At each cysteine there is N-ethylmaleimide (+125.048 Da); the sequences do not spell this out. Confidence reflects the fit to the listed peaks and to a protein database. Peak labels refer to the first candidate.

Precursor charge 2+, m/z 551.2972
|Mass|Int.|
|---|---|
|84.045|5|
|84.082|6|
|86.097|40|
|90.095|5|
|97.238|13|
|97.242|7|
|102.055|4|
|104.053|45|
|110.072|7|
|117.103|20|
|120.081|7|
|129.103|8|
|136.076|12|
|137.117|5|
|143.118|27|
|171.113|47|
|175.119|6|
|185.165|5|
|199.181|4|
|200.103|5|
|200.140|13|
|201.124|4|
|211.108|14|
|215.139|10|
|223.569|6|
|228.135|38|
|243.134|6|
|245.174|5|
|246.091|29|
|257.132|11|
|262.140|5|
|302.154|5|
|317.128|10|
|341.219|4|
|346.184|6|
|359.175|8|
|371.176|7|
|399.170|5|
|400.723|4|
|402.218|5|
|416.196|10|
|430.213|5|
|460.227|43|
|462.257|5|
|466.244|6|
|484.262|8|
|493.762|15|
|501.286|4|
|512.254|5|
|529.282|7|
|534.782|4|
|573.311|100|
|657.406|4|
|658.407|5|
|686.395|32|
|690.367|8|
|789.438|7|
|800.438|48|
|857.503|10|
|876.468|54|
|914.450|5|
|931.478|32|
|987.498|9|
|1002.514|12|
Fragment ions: 175.119 is y1 +R, 346.184 is y3 +NG, 460.227 is y4 +N, 573.311 is y5 +L, 686.395 is y6 +I, 800.438 is y7 +N, 400.723 is y7++, 931.478 is y8 +M, 466.244 is y8++, 1002.514 is y9 +A, 171.113 is b2 +VA, 302.154 is b3 +M, 416.196 is b4 +N, 529.282 is b5 +I, 914.450 is y8-NH3, 399.170 is b4-NH3, 512.254 is b5-NH3, 143.118 is a2, 501.286 is a5, 200.140 is NI-CO internal, 228.135 is NI internal, 246.091 is MN internal, 317.128 is AMN internal, 341.219 is NIL internal, 359.175 is MNI internal, 430.213 is AMNI internal, 86.097 is immonium L/I, 104.053 is immonium M
Possible sequences:
  VAMNILNNGR | 0.99
Modifications: none | Formula: C45H80N16O14S | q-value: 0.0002 | Observed mass: 1100.580 Da

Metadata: Organism of origin: Drosophila melanogaster. Sample conditions: strain: S2R+; material: cells; silac mix: Hakai knockdown (heavy) vs lacZ control knockdown (light), forward. The digesting enzyme was trypsin. Data were collected with HCD fragmentation on Q Exactive Plus.